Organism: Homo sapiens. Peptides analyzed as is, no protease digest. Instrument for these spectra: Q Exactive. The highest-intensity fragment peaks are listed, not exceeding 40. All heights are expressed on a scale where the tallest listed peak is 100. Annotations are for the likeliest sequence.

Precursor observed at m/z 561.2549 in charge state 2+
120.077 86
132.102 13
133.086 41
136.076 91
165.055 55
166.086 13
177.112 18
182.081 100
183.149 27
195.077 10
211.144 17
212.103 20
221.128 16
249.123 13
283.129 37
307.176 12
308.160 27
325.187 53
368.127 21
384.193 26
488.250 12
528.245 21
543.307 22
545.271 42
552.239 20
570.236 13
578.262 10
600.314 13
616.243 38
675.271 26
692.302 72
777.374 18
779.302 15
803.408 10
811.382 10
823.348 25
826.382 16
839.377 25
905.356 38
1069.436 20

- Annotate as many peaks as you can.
  182.081 = y1+ +Y | 283.129 = y2+ +T | 212.103 = b2+ +NP | 325.187 = b3+ +I | 488.250 = b4+ +Y | 545.271 = b5+ +G | 692.302 = b6+ +M[Oxidation] | 839.377 = b7+ +F | 616.243 = y5-H2O+ | 779.302 = y6-H2O+ | 195.077 = b2-NH3+ | 307.176 = b3-H2O+ | 308.160 = b3-NH3+ | 528.245 = b5-NH3+ | 811.382 = a7+ | 183.149 = int PI-CO | 211.144 = int PI | 221.128 = int FT-CO | 249.123 = int FT | 368.127 = int YGM[Oxidation] | 578.262 = int PIYGM[Oxidation] | 136.076 = imm(Y)

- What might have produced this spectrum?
  1. NPIYGM[Oxidation]FTY | 99%

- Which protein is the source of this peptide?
  Probable E3 ubiquitin-protein ligase HERC3 (HERC3, Q15034), residues 760 to 768.